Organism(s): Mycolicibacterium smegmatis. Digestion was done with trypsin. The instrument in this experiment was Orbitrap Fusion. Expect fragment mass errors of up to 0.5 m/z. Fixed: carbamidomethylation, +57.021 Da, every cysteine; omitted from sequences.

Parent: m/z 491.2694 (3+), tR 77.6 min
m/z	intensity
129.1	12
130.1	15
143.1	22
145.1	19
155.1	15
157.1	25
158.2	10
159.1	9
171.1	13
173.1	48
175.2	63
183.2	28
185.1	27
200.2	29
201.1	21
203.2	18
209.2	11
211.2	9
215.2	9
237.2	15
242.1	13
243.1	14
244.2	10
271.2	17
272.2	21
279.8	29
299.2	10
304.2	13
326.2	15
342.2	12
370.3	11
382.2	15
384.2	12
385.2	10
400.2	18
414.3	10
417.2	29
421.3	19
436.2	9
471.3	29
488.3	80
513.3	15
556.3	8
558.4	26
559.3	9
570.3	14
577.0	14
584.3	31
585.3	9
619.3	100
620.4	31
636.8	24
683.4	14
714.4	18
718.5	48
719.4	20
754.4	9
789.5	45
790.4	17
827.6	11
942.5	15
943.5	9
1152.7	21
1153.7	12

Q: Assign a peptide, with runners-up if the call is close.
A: IAEAAGAVAVMALER (0.99)

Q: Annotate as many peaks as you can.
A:
* 157.1 = a2 or y1-18
* 175.2 = y1
* 185.1 = b2
* 209.2 = y3^2
* 304.2 = y2
* 342.2 = b8^2
* 400.2 = y3-17
* 417.2 = y3
* 471.3 = y4-17 or y9-18^2
* 488.3 = y4
* 513.3 = b6
* 584.3 = b7
* 585.3 = b7 13C
* 619.3 = y5
* 620.4 = y5 13C
* 683.4 = b8
* 718.5 = y6
* 719.4 = y6 13C
* 754.4 = b9
* 789.5 = y7
* 790.4 = y7 13C
* 942.5 = y9-17
* 943.5 = y9-17 13C